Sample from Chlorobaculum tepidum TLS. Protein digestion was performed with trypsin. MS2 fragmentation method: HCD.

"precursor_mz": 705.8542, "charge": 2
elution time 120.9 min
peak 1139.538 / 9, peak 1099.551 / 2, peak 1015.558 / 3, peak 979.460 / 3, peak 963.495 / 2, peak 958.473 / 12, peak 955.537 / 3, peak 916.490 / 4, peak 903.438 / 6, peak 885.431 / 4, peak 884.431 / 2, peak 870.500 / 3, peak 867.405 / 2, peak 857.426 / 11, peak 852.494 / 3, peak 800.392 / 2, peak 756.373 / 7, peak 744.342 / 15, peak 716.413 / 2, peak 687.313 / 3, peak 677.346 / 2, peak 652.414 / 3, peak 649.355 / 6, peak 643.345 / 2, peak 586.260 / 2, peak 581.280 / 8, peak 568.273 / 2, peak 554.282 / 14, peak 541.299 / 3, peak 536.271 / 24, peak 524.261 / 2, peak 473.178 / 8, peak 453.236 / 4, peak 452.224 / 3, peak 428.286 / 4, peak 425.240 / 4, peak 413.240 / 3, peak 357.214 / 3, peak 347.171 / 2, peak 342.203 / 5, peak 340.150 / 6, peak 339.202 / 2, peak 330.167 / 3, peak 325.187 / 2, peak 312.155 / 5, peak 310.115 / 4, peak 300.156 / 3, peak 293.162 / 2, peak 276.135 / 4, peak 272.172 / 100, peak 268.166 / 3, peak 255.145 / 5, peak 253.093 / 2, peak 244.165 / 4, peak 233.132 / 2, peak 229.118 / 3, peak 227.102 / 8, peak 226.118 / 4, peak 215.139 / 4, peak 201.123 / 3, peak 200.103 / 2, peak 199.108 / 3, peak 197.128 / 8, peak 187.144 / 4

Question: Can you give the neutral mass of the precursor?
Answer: 1409.694 Da, the result of (m/z minus 1.00728) times 2.

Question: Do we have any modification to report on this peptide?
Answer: Yes; cyclisation to pyroglutamate on the N-terminus.

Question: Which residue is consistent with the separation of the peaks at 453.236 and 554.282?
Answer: That is a gap of 101.046, so it matches threonine (T) (residue mass 101.048).

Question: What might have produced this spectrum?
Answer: [Gln->pyro-Glu]-QIDLTIYGHDPR
Confidence: 0.99
Alternative assignments: none close

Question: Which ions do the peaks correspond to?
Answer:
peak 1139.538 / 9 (b(10)), peak 1099.551 / 2 (?), peak 1015.558 / 3 (?), peak 979.460 / 3 (?), peak 963.495 / 2 (?), peak 958.473 / 12 (y(8)), peak 955.537 / 3 (?), peak 916.490 / 4 (?), peak 903.438 / 6 (?), peak 885.431 / 4 (?), peak 884.431 / 2 (?), peak 870.500 / 3 (?), peak 867.405 / 2 (?), peak 857.426 / 11 (y(7)), peak 852.494 / 3 (?), peak 800.392 / 2 (?), peak 756.373 / 7 (?), peak 744.342 / 15 (y(6)), peak 716.413 / 2 (?), peak 687.313 / 3 (?), peak 677.346 / 2 (?), peak 652.414 / 3 (?), peak 649.355 / 6 (b(6)-H2O), peak 643.345 / 2 (?), peak 586.260 / 2 (?), peak 581.280 / 8 (y(5)), peak 568.273 / 2 (?), peak 554.282 / 14 (b(5)), peak 541.299 / 3 (?), peak 536.271 / 24 (b(5)-H2O), peak 524.261 / 2 (y(4)), peak 473.178 / 8 (int YGHD), peak 453.236 / 4 (b(4)), peak 452.224 / 3 (?), peak 428.286 / 4 (?), peak 425.240 / 4 (a(4)), peak 413.240 / 3 (?), peak 357.214 / 3 (?), peak 347.171 / 2 (?), peak 342.203 / 5 (int IDL), peak 340.150 / 6 (b(3)), peak 339.202 / 2 (?), peak 330.167 / 3 (int DLT), peak 325.187 / 2 (?), peak 312.155 / 5 (a(3)), peak 310.115 / 4 (int GHD), peak 300.156 / 3 (?), peak 293.162 / 2 (?), peak 276.135 / 4 (?), peak 272.172 / 100 (y(2)), peak 268.166 / 3 (?), peak 255.145 / 5 (y(2)-NH3), peak 253.093 / 2 (int HD), peak 244.165 / 4 (?), peak 233.132 / 2 (?), peak 229.118 / 3 (int ID), peak 227.102 / 8 (?), peak 226.118 / 4 (?), peak 215.139 / 4 (int LT), peak 201.123 / 3 (int ID-CO), peak 200.103 / 2 (?), peak 199.108 / 3 (?), peak 197.128 / 8 (a(2)), peak 187.144 / 4 (int LT-CO)
Probable second peptide in the scan: GIPEVAEPIM[Oxidation]IAR/2 at m/z 706.38, with 268.166 (b(3)) | 716.413 (y(6)) | 916.490 (y(8)) | 1015.558 (y(9))